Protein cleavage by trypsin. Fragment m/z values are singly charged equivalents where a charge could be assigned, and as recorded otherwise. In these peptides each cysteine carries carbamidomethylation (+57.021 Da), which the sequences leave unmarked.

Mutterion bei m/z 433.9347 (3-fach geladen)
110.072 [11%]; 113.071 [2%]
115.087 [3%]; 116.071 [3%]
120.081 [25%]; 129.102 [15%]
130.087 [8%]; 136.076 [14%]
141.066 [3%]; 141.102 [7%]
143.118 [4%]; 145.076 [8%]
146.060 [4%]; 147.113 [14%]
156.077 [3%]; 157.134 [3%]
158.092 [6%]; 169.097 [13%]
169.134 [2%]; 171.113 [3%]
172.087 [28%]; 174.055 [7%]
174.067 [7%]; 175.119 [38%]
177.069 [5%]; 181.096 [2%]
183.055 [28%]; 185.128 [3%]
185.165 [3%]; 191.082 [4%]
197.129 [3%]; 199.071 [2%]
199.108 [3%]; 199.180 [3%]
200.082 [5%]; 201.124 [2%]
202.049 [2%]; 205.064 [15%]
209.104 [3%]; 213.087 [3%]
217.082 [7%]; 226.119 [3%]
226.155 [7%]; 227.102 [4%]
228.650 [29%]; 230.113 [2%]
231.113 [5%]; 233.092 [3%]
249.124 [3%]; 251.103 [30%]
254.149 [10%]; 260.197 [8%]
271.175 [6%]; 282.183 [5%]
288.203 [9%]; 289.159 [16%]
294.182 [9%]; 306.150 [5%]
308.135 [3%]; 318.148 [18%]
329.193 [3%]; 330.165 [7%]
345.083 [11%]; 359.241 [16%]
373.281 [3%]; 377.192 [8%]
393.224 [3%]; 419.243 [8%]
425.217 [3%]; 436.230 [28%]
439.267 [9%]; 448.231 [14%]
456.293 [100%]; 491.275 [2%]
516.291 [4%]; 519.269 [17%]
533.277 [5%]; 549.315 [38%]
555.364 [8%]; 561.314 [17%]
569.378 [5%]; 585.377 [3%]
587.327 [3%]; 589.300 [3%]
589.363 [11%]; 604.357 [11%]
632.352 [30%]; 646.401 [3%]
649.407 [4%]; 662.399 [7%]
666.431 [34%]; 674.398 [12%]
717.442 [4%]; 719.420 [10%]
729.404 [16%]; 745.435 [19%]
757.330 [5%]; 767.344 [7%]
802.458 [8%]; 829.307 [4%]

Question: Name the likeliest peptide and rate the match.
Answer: APAHAALLVPALR
Estimated probability: 99%

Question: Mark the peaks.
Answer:
110.072  Imm-H
141.102  a(2)
158.092  y(1)-NH3
169.097  b(2)
175.119  y(1)
228.650  y(4)^2
271.175  y(2)-NH3
282.183  internal PAL
288.203  y(2)
359.241  y(3)
377.192  b(4)
393.224  internal HAAL
439.267  y(4)-NH3
448.231  b(5)
456.293  y(4)
491.275  a(6)
519.269  b(6)
555.364  y(5)
561.314  internal PAHAAL
604.357  a(7)
632.352  b(7)
717.442  a(8)
745.435  b(8)

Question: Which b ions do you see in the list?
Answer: b2, b4, b5, b6, b7 and b8.

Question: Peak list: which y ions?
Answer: y1, y2, y3, y4 and y5.

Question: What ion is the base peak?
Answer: The peak at m/z 456.293 is the ion y(4), which here means the last 4 residues (PALR), charge 1+.

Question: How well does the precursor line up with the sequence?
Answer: A theoretical m/z of 433.9347 puts the error at 0.0 ppm.